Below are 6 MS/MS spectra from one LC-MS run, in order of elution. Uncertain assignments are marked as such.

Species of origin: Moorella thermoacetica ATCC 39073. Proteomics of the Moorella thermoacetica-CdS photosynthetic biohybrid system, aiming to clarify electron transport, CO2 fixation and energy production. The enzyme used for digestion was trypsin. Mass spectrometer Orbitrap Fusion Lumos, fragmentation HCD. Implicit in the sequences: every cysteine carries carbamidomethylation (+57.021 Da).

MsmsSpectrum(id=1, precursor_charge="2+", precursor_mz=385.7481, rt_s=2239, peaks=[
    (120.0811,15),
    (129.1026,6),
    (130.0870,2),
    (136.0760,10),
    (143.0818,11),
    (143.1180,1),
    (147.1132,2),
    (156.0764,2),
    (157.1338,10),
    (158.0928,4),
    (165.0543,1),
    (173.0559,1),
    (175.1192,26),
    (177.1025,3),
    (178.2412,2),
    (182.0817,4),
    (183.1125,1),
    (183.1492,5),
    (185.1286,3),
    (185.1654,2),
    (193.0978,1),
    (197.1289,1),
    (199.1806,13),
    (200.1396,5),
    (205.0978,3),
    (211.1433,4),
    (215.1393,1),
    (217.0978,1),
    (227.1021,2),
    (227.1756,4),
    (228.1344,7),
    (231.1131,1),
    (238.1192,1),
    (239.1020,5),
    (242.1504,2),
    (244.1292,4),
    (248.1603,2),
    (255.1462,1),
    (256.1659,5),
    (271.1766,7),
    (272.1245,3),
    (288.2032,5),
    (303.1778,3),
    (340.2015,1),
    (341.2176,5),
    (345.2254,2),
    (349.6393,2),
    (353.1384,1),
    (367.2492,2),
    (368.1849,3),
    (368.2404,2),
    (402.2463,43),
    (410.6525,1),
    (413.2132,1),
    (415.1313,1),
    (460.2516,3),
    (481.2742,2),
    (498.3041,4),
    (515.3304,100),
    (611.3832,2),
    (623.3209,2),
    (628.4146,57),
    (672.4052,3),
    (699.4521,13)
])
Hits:
#1 AAIINLR 99%
Order taken from the database: none
Peak annotations:
143.0818	b2
157.1338	internal-AI-CO
158.0928	y1-NH3
175.1192	y1
185.1286	internal-AI
199.1806	internal-II-CO
200.1396	internal-IN-CO
227.1756	internal-II
228.1344	internal-IN
256.1659	b3
271.1766	y2-NH3
288.2032	y2
341.2176	internal-IIN
402.2463	y3
498.3041	y4-NH3
515.3304	y4
611.3832	y5-NH3
628.4146	y5
699.4521	y6

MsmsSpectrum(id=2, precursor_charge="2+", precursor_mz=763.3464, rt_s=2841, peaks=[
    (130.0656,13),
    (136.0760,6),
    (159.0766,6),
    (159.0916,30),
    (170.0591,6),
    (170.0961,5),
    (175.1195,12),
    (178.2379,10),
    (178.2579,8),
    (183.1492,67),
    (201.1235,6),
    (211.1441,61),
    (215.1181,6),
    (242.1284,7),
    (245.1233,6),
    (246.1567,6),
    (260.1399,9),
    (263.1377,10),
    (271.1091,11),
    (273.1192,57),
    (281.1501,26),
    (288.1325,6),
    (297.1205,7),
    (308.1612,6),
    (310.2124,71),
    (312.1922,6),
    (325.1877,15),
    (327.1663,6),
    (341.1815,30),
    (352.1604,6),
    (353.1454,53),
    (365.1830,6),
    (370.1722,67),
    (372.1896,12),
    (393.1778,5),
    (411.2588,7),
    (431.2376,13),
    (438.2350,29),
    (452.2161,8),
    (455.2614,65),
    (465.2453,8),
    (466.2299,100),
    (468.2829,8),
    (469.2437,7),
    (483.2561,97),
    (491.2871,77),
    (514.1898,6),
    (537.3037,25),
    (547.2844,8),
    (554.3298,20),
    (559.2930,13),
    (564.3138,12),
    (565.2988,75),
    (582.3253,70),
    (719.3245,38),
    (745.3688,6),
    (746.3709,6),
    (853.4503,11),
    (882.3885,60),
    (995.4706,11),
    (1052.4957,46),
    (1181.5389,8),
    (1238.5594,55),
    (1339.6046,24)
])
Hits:
#1 WTGEGLYCQGQAR 99%
Order taken from the database: G10-Q11
Peak annotations:
136.0760	immonium Y
159.0916	immonium W
175.1195	y1
246.1567	y2
260.1399	a2
288.1325	b2
431.2376	y4
559.2930	y5
719.3245	y6
882.3885	y7
995.4706	y8
1052.4957	y9
1181.5389	y10
1238.5594	y11
1339.6046	y12

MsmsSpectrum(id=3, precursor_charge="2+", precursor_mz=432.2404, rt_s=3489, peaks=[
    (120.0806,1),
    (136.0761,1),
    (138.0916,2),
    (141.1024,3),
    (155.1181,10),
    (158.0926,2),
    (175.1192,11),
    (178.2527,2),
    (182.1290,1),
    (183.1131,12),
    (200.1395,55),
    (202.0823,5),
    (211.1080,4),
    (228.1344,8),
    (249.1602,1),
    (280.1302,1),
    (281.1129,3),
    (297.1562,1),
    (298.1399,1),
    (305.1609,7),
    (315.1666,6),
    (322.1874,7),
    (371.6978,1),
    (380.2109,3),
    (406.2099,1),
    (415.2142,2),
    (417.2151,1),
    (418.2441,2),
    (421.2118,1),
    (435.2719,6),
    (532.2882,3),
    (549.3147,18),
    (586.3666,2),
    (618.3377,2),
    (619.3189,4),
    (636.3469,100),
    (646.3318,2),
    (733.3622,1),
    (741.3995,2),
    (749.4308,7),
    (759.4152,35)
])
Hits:
#1 NLSNLFR 99%
Order taken from the database: none
Peak annotations:
120.0806	immonium F
158.0926	y1-NH3
175.1192	y1
200.1395	a2
202.0823	internal-SN
211.1080	b2-NH3
228.1344	b2
297.1562	b3-H2O
298.1399	b3-NH3
305.1609	y2-NH3
315.1666	b3
322.1874	y2
418.2441	y3-NH3
435.2719	y3
532.2882	y4-NH3
549.3147	y4
618.3377	y5-H2O
619.3189	y5-NH3
636.3469	y5
749.4308	y6

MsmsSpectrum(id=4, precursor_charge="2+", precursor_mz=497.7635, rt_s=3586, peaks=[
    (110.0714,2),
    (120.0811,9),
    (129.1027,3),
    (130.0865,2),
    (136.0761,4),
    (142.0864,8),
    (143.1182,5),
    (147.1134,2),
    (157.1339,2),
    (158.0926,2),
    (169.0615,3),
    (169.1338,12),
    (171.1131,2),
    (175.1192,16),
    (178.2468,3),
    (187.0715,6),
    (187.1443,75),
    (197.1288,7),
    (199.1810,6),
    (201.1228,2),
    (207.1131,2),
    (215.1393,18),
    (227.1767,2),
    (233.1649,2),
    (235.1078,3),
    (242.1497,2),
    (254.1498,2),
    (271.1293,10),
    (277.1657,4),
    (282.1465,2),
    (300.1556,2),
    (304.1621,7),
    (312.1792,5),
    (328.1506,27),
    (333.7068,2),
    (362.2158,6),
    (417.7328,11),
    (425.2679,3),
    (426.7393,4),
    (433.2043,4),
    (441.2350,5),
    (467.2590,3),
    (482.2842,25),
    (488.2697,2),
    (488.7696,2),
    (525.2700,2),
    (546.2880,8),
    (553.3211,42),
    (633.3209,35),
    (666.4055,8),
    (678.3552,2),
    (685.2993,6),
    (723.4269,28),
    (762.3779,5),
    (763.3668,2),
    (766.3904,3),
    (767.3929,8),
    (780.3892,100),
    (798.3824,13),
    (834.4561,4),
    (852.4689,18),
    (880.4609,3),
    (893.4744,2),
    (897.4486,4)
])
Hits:
#1 TLFSLEER 99%
Order taken from the database: none
Peak annotations:
120.0811	immonium F
158.0926	y1-NH3
175.1192	y1
187.1443	a2
197.1288	b2-H2O
201.1228	internal-SL
207.1131	internal-FS-CO
215.1393	b2
235.1078	internal-FS
304.1621	y2
433.2043	y3
546.2880	y4
633.3209	y5
762.3779	y6-H2O
763.3668	y6-NH3
780.3892	y6
893.4744	y7

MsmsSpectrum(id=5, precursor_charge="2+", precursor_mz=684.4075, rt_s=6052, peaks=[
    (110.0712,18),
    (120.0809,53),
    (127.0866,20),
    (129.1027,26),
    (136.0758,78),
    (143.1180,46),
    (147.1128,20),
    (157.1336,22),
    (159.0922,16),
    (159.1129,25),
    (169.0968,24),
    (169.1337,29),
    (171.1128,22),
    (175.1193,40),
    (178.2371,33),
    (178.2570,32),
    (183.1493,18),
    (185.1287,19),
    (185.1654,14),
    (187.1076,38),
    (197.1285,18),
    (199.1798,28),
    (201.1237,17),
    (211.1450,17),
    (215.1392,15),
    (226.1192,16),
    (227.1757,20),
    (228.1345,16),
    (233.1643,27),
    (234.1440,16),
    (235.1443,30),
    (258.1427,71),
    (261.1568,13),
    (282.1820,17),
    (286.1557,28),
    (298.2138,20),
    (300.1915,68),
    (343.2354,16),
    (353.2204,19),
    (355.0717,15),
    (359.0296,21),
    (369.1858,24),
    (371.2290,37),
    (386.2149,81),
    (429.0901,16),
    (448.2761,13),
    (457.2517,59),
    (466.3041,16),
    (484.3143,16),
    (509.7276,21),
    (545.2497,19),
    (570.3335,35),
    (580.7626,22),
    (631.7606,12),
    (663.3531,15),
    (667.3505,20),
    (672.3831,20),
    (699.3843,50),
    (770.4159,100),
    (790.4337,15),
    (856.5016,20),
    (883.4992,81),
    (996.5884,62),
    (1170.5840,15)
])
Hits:
#1 VALEVAIGAAIGGAR 65%
#2 other 35%
Peak annotations:
143.1180	a2
171.1128	b2
175.1193	y1
286.1557	y3-NH3
672.3831	y8
856.5016	y10

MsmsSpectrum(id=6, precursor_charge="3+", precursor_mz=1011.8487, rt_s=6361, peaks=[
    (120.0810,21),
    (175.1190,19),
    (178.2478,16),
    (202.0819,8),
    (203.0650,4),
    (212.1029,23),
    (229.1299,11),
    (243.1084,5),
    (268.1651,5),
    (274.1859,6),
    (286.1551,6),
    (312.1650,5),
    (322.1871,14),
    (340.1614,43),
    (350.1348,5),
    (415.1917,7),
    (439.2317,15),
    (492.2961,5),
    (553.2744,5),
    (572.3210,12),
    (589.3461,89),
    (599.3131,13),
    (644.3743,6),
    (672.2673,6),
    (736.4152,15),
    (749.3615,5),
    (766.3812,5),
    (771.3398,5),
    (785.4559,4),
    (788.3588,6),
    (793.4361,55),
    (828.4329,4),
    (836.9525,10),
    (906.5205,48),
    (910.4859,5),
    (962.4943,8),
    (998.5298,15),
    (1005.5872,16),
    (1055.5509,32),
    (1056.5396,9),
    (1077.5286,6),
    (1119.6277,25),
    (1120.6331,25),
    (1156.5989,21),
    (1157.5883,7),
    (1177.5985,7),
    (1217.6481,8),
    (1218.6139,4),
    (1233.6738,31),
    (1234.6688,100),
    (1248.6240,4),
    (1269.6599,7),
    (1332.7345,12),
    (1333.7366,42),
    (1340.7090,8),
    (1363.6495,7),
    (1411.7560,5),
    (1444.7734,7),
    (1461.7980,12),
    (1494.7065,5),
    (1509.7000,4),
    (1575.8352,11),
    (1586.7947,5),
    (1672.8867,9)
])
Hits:
#1 SNIDSGAFQAVQYAGIAALTGPQEGLAEVR 90%
Order taken from the database: S1-N2, I3-G15, A18-L19, P22-E24, G25-E28
Peak annotations:
120.0810	immonium F
175.1190	y1
202.0819	b2
274.1859	y2
644.3743	y6
998.5298	y9
1055.5509	y10
1156.5989	y11
1340.7090	y13
1411.7560	y14
1509.7000	b15
Probably co-isolated: SDFPNQVNNVLGFPGIFR, 2+, precursor 1011.02. Ions: b2 203.0650, y2 322.1871, b3 350.1348, y4 492.2961, y5 589.3461, y6 736.4152, b7 788.3588, y7 793.4361, y8 906.5205, y9 1005.5872, y10 1119.6277, y11 1233.6738